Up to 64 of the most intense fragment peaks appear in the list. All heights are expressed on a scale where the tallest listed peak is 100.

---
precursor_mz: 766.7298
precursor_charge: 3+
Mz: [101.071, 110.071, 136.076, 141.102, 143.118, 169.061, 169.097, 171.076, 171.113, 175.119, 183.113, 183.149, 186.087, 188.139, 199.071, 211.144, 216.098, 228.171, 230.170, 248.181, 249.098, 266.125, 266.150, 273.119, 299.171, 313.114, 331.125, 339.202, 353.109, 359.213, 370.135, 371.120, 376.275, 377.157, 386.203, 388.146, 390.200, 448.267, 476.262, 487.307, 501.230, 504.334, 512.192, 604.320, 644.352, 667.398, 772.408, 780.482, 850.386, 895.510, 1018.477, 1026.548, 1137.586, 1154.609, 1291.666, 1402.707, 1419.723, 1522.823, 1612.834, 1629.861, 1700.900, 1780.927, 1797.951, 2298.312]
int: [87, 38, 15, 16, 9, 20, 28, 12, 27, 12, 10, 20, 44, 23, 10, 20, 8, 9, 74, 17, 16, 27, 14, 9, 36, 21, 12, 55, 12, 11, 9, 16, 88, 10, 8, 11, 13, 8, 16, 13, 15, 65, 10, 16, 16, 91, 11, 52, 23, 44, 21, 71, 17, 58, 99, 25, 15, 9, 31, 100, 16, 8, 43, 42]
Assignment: LGQSDPAPLQHQMDIYQK(+229.16)
ID confidence: firm, 99%
Formula: C98[13C]4H161N26[15N]O31S
Calculated mass: 2297.1677 Da
Error: -0.1 ppm
Matched intensity: 82%
Cleavages seen: 15 of 17
From protein: Transketolase (TKT, P29401)
Position in protein: 187-204
Protein's organism: Homo sapiens
Order taken from the database: L1-G2, P8-L9
Matched peaks: {"y11": 1629.861, "y8": 1291.666, "y3": 667.398, "y1": 376.275, "imm Q": 101.071, "whole tag": 230.170, "y6": 1026.548, "y2": 504.334, "y7": 1154.609, "internal-PLQ": 339.202, "y4": 780.482, "internal-GQ": 186.087, "y5": 895.510, "y13": 1797.951, "imm H": 110.071, "b3": 299.171, "y11-NH3": 1612.834, "internal-PA": 169.097, "internal-QH": 266.125, "b2": 171.113, "y9-NH3": 1402.707, "internal-QSD-H2O": 313.114, "internal-PL": 211.144, "internal-PL-CO": 183.149, "y7-NH3": 1137.586, "internal-PLQHQ": 604.320, "internal-PLQH": 476.262, "internal-PAPLQH": 644.352, "internal-PA-CO": 141.102, "y12": 1700.900, "imm Y": 136.076, "y9": 1419.723, "b5": 501.230, "internal-PAP": 266.150, "y2-NH3": 487.307, "internal-QSD": 331.125, "internal-GQSD": 388.146, "internal-HQMD": 512.192, "internal-GQS": 273.119, "a2": 143.118, "b4": 386.203, "internal-QS": 216.098, "y13-NH3": 1780.927}

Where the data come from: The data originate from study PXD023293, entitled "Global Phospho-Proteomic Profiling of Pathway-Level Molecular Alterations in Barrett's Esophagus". The sample was obtained from Homo sapiens. Conditions of this sample: material: esophageal biopsy; multiplexed: Barrett's esophagus, paired adjacent normal and non-Barrett's control biopsies. Protein digestion was performed with trypsin. Data were collected on Q Exactive HF-X. Charge deconvolution was applied to those fragments whose charge was readable.